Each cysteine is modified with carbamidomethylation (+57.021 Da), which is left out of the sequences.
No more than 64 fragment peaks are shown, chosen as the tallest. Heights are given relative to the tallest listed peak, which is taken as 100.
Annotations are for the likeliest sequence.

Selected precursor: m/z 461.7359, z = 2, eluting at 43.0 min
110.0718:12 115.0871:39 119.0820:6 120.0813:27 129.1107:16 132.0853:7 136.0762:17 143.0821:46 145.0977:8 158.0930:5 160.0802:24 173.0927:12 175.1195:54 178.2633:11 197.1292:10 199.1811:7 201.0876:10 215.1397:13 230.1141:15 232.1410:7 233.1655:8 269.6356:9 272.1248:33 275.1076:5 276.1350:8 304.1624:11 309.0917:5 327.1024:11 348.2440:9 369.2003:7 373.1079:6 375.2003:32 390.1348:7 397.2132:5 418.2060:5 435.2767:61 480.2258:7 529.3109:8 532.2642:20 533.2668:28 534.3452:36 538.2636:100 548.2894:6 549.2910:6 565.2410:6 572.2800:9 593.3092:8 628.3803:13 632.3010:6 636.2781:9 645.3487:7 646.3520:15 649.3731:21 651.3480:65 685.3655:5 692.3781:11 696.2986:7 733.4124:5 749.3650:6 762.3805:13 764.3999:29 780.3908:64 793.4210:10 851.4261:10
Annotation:
175.1195: y1
304.1624: y2
375.2003: y3
538.2636: y4
269.6356: y4++
651.3480: y5
780.3908: y6
851.4261: y7
143.0821: b2
272.1248: b3
158.0930: y1-NH3
762.3805: y6-H2O
115.0871: a2
173.0927: AE-CO internal
201.0876: AE internal
136.0762: imm. Y
Assignment: AAEIYAER (prob. 0.99)
Modifications: none; Chemical formula: C40H63N11O14; Calculated mass: 921.4556 Da; Intensity explained: 47%; Cleavages seen: 7 of 7; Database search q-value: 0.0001; Protein match: Probable SAM-dependent methyltransferase protein (RHE_CH03764, Q2K3S3); Location: 235-242; Taxon: Rhizobium etli; Measured neutral mass: 921.457 Da

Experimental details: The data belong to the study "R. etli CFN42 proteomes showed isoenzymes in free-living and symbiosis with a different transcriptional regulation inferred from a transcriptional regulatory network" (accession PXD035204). The sample analysed here came from Rhizobium etli CFN 42. Conditions of this sample: strain: CFN42; material: free-living cells; setting: free-living culture; time: 6 h growth; medium: minimal medium with ammonium chloride and succinate. The sample was digested using trypsin. Tandem mass spectra were obtained on LTQ by means of HCD fragmentation.